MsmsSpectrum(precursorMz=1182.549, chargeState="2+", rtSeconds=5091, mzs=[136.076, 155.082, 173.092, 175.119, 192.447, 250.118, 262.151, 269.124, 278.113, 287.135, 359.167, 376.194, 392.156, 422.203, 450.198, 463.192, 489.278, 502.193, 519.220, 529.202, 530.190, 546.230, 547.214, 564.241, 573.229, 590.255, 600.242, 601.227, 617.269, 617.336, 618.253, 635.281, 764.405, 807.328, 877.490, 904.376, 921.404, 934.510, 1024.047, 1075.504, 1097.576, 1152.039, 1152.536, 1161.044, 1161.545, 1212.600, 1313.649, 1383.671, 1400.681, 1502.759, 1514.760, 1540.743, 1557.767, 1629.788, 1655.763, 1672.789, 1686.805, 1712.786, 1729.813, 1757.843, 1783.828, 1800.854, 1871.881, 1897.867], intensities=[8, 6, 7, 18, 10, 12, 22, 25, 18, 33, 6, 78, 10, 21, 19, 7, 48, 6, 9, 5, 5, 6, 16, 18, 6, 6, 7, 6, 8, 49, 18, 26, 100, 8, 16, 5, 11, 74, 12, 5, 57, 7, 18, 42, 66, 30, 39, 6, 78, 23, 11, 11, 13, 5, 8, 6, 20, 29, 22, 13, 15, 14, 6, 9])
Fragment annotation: 764.41 y6, 1400.68 y12, 376.19 y3, 934.51 y8, 1097.58 y9, 617.34 y5, 489.28 y4, 1313.65 y11, 287.14 b3, 1212.60 y10, 1712.79 y15-NH3, 635.28 b6, 269.12 b3-H2O, 262.15 y2, 1729.81 y15, 422.20 a4, 450.20 b4, 278.11 int(NY), 618.25 b6-NH3, 175.12 y1, 564.24 b5, 547.21 b5-NH3, 877.49 y7, 1783.83 y16-NH3, 1800.85 y16, 1557.77 y13, 250.12 int(NY-CO), 1540.74 y13-NH3, 392.16 int(NYN), 1897.87 y17-NH3, 136.08 Imm-Y, 807.33 b8, 617.27 b6-H2O, 1655.76 y14-NH3, 173.09 b2, 463.19 int(NYNA), 546.23 b5-H2O, 1672.79 y14, 155.08 b2-H2O, 359.17 y3-NH3
Proposed peptide: ATNYNAGDR[Deamidated]STDYGIFQINSR
Probability: 0.99
Modified residues: citrullination on R9; Molecular formula: C100H150N30O37; Explained intensity: 76%; Protein: Lysozyme C (LYZ, P61626); Residues: 60-80; Precursor neutral mass: 2363.083 Da

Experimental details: The sample was prepared from Homo sapiens. The sample: material: saliva; clinical group: healthy; fraction: 7. The protein sample was treated with trypsin for digestion. Peptide fragmentation: HCD.